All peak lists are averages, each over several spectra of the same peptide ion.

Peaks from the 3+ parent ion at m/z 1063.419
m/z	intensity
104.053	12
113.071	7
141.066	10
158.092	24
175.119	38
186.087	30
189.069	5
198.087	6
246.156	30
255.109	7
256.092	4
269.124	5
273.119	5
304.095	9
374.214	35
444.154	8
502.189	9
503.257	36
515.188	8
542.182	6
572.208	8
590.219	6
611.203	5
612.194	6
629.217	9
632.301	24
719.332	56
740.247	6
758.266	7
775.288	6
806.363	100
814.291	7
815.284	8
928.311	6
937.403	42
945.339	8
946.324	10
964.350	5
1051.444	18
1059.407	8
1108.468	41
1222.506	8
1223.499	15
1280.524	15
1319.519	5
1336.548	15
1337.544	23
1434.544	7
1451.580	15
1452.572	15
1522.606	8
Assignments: 806.363 (y7), 719.332 (y6), 937.403 (y8), 1108.468 (y10), 175.119 (y1), 503.257 (y4), 374.214 (y3), 186.087 (b2), 246.156 (y2), 632.301 (y5), 158.092 (a2), 1337.544 (y13), 1051.444 (y9), 1452.572 (y14), 1280.524 (y12), 1223.499 (y11), 104.053 (immonium M), 946.324 (b10-NH3), 304.095 (internal GMD), 629.217 (b7-NH3), 502.189 (b5), 945.339 (b10-H2O), 815.284 (b9-NH3), 1059.407 (b11-NH3), 1434.544 (y14-H2O), 814.291 (b9-H2O), 255.109 (b3-H2O), 542.182 (b6-NH3), 775.288 (b8), 189.069 (internal GM), 273.119 (b3), 1319.519 (y13-H2O), 256.092 (b3-NH3)
Candidate: NASNDGSEGMLGAGTGMDAN(deam)GGN(deam)GNMSSEEQAR [good]
Mods: deamidation on N20 and deamidation on N23
Elemental formula: C119H190N40O57S3
Monoisotopic mass: 3187.2361 Da
Explained intensity: 83%
Source protein: Peptidoglycan-associated lipoprotein (pal, P0A912)
Position in protein: 27-59
Order not fixed by the main ion series: N1-A2, N4-D5, G6-E8, G9-A19

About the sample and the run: Origin (species): Escherichia coli. Precursor fragmentation: HCD.